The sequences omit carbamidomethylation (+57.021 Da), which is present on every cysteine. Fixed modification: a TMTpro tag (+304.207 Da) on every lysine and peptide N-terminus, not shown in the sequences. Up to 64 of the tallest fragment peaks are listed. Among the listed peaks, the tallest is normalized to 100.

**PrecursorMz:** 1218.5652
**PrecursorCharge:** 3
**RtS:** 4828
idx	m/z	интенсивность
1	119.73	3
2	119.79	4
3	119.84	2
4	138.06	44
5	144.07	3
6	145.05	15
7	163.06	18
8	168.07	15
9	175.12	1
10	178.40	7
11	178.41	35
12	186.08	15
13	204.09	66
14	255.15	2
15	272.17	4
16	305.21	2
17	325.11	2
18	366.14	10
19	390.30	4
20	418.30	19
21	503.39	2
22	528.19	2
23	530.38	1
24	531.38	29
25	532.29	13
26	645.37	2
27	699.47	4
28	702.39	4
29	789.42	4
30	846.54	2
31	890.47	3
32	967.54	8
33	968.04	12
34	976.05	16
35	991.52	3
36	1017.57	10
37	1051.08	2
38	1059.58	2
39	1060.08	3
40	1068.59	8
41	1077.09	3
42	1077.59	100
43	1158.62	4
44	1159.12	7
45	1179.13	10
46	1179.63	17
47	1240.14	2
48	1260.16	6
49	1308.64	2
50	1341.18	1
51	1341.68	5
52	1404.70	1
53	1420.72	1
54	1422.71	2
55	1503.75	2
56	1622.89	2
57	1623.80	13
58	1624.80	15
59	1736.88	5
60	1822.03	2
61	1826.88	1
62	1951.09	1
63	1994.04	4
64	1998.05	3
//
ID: LLPAFN[+1702.5813]TTSGLPYPR
Match confidence: 90%
Formula: C149[13C]7H250N22[15N]2O74
Theoretical neutral mass: 3652.6713 Da
Mass error: +0.7 ppm
Share of listed intensity explained: 67%
Organism: Homo sapiens
Observed mass: 3652.674 Da
Peak identities:
y1	175.12
y2	272.17
y4	532.29
y5	645.37
y6	702.39
y7	789.42
y8	890.47
y9	991.52
y13	1420.72
b1	418.30
b2	531.38
b4	699.47
b5	846.54
y2-17	255.15
a1	390.30
a2	503.39
HexNAc fragment oxonium	138.06
HexNAc fragment oxonium	144.07
HexNAc-2H2O oxonium	168.07
HexNAc-H2O oxonium	186.08
HexNAc oxonium	204.09
HexHexNAc oxonium	366.14
Hex2HexNAc oxonium	528.19
Y0(2+)	976.05
Y1(2+)	1077.59
Y2(2+)	1179.13
Y3(2+)	1260.16
Y4(2+)	1341.18
Y0	1951.09
intact tag	305.21
Y2(2+) iso1	1179.63

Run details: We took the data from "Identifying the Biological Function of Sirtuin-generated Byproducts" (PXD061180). The origin of the sample is Homo sapiens. Conditions of this sample: strain: HCT116; material: cell lysate; extract: soluble fraction after 48-58 °C heat gradient; multiplexed treatments: water control, O-acetyl-ADP-ribose, ADP-ribose, nicotinamide, NAD, AMP (1 mM each). Peptides were generated by digestion with trypsin. Spectra were acquired by HCD fragmentation; the instrument was Orbitrap Fusion Lumos.